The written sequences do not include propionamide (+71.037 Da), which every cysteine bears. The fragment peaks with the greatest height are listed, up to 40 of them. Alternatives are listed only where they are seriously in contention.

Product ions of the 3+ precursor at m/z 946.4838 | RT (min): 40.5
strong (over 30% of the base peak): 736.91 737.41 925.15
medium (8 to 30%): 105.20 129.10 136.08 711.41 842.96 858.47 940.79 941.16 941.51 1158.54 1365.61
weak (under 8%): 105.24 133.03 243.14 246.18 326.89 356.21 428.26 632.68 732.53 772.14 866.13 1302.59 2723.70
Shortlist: {"IEESDM[Oxidation]YLRPDPATFVVFPWRPR": "possible, 60%"}
Measured neutral mass: 2836.430 Da
Fragment assignments: 925.15 is precursor-CH4SO^3 | 737.41 is y12^2 13C | 736.91 is y12^2 | 136.08 is Y immonium | 858.47 is y6 | 711.41 is y5 | 940.79 is precursor-NH3^3 | 842.96 is y14^2 | 1365.61 is b11 | 243.14 is b2 | 356.21 is y5^2

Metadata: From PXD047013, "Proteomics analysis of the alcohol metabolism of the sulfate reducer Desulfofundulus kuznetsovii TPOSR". Sample: Desulfofundulus sp. TPOSR. The sample: strain: TPOSR (DSM 110707); genome: GCF_011393055.1; material: cells; treatment: lactate (20 mM) as electron donor; time: mid-exponential phase. The peptides result from digestion with trypsin. The mass spectrometer used was Orbitrap Exploris 480, with HCD as the fragmentation method.